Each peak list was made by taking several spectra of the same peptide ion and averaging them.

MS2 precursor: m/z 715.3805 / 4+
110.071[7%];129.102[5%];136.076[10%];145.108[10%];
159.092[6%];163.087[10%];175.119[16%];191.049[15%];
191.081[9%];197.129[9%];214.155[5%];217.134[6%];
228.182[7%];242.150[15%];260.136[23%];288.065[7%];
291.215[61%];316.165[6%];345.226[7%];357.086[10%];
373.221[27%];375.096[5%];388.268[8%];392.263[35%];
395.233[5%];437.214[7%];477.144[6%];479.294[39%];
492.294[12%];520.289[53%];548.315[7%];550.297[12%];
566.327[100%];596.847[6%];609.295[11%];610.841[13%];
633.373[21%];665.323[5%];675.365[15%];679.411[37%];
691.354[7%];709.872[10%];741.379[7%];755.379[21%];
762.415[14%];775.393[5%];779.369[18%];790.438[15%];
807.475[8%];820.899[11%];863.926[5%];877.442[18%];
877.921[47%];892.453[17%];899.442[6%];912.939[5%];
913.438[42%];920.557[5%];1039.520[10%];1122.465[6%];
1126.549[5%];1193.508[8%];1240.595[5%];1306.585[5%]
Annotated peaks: 145.108 intact tag, 214.155 int LQ-28, 242.150 int LQ, 260.136 b1, 291.215 y1, 345.226 a2, 373.221 b2, 392.263 y2, 395.233 y6-18(2+), 479.294 y3, 492.294 a3, 520.289 b3, 548.315 y4-18, 566.327 y4, 610.841 b8(2+), 633.373 b4, 675.365 b9(2+), 679.411 y5, 755.379 b10(2+), 762.415 b5, 790.438 y6-17, 807.475 y6, 820.899 b11(2+), 877.442 b6, 877.921 b12(2+), 913.438 b13(2+), 920.557 y7
Putative peptide: [iTRAQ4plex]-DIFIEDAK[iTRAQ4plex]EC[Carbamidomethyl]MNALLQISSTK[iTRAQ4plex]
Certainty: 0.99
Could also be: -
Monoisotopic mass: 2857.4931 Da; Backbone bonds with an ion: 19 of 20; Order not shown by the fragments: A7-K8

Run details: organism=Plasmodium falciparum. How were the ions fragmented? By HCD.